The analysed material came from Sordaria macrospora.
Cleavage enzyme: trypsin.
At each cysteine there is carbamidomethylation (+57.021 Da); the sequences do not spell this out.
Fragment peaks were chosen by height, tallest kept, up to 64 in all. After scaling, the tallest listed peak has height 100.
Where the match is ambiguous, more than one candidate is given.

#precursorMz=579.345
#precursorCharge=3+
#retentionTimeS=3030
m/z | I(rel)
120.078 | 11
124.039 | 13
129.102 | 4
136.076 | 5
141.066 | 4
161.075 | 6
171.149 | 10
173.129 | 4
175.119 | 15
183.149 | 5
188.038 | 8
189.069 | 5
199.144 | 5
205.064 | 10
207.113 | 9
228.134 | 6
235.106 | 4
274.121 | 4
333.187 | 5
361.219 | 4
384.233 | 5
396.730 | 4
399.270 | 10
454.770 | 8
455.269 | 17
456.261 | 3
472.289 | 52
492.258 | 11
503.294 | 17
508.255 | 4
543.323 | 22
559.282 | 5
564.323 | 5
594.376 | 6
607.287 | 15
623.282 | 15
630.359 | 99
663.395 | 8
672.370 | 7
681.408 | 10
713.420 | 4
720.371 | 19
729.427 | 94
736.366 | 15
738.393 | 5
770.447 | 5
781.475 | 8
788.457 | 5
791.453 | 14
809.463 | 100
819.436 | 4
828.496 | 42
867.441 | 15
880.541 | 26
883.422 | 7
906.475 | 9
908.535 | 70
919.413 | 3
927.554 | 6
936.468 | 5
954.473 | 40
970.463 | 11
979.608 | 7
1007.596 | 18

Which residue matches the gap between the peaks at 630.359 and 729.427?
With a residue mass of 99.068, valine (V) matches the gap of 99.068.

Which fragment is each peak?
y1 +R (175.119) | y4 +PSI (472.289) | y5 +A (543.323) | y6 +S (630.359) | y7 +V (729.427) | y8 +V (828.496) | y9 +V (927.554) | b2 +NI (228.134) | b3 +R (384.233) | b5 +PL (594.376) | b6 +S (681.408) | b7 +Q (809.463) | b8 +V (908.535) | b8^2 (454.770) | b9 +V (1007.596) | b6-H2O (663.395) | b7-H2O (791.453) | a8 (880.541) | a9 (979.608) | internal VV-CO (171.149) | internal VV (199.144)

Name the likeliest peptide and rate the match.
NIRPLSQVVVSAPSIR, very high

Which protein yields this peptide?
gamma-glutamylcyclotransferase (SMACR_01426, A0A8S8ZQE8), residues 119 to 134.

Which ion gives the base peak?
You are looking at b7 at m/z 809.463, which corresponds to the first 7 residues (NIRPLSQ), charge 1+.

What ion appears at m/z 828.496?
Ion: y8. m/z: 828.496. Corresponds to the last 8 residues (VVSAPSIR), charge 1+.

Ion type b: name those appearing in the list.
b2, b3, b5, b6, b7, b8 and b9.